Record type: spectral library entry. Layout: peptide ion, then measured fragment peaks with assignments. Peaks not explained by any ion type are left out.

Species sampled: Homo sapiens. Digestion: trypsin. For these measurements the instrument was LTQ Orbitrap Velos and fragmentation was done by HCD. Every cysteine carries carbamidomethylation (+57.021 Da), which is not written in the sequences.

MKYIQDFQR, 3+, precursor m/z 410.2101
m/z 120.0806 I 100 [immonium F] | m/z 101.0710 I 52 [immonium Q] | m/z 450.2440 I 12 [y3] | m/z 565.2704 I 10 [y4] | m/z 104.0529 I 9 [immonium M] | m/z 175.1185 I 8 [y1] | m/z 136.0753 I 7 [immonium Y] | m/z 303.1761 I 7 [y2] | m/z 676.3032 I 5 [y5-NH3]
ID confidence: secure